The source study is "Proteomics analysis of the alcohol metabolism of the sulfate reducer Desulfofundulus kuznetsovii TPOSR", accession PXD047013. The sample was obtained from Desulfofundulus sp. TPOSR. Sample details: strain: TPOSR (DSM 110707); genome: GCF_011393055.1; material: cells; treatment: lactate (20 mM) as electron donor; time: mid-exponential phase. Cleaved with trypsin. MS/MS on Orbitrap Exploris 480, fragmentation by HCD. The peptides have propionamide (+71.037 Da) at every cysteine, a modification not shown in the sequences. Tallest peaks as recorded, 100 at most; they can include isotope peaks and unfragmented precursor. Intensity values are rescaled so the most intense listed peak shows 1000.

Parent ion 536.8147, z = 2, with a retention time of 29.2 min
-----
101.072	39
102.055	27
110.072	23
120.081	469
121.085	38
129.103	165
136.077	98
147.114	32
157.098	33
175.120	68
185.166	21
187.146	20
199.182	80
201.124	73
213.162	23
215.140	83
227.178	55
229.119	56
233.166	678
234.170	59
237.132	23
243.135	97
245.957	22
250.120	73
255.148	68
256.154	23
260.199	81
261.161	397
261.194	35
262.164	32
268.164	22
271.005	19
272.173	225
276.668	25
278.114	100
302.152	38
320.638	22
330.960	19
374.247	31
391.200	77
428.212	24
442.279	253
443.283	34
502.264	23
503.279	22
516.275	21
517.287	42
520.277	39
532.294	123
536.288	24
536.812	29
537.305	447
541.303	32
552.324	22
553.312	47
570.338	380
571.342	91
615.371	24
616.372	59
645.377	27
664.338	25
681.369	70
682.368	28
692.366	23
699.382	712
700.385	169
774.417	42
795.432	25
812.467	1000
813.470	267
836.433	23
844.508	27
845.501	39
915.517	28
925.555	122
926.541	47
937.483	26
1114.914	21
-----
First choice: FLIEQGIPR (confidence 99%)
Precursor error: +6.7 ppm
Bonds covered: 7 of 8
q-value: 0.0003
Protein match: tRNA(Ile)-lysidine synthase (tilS, A0A1M6DXX4)
Explained peaks:
ion	m/z
imm. Q	101.072
imm. E	102.055
imm. F	120.081
imm. F iso1	121.085
y1	175.120
internal LI-CO	199.182
internal IE-CO	215.140
internal LI	227.178
a2	233.166
a2 iso1	234.170
internal IE	243.135
y2-NH3	255.148
y2-NH3 iso1	256.154
b2	261.161
b2 iso1	262.164
y2	272.173
b3	374.247
y4	442.279
y4 iso1	443.283
p++	536.812
y5-NH3	553.312
y5	570.338
y5 iso1	571.342
y6-H2O	681.369
y6-H2O iso1	682.368
y6	699.382
y6 iso1	700.385
y7-NH3	795.432
y7	812.467
y7 iso1	813.470
y8	925.555